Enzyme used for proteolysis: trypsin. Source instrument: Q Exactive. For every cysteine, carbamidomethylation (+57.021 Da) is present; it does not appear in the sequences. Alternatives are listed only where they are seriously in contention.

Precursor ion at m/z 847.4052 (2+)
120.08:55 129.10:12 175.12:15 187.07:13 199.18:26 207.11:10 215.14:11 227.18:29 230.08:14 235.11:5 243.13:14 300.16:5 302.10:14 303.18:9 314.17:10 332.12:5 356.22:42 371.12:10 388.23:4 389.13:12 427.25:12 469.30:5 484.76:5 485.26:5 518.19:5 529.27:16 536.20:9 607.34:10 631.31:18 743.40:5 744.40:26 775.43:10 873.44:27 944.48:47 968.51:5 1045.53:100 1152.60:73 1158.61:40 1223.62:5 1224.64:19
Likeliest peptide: FSDGEITAEINENVR
Confidence in the match: almost certain, 99%
Calculated mass: 1692.7955 Da | Intensity explained: 59% | Bond coverage: 9 of 14 | Precursor neutral mass: 1692.796 Da | Order not fixed by the main ion series: F1-S2, D3-E5, N11-E12, N13-V14
Peaks accounted for: {"imm F": 120.08, "y1": 175.12, "GE internal": 187.07, "a2": 207.11, "IT internal": 215.14, "b2": 235.11, "EI internal": 243.13, "GEI internal": 300.16, "DGE internal": 302.10, "AEI internal": 314.17, "b3-H2O": 332.12, "y3": 388.23, "SDGE internal": 389.13, "b5-H2O": 518.19, "b5": 536.20, "y5": 631.31, "y6": 744.40, "y7": 873.44, "y8": 944.48, "y9": 1045.53, "y10": 1158.61}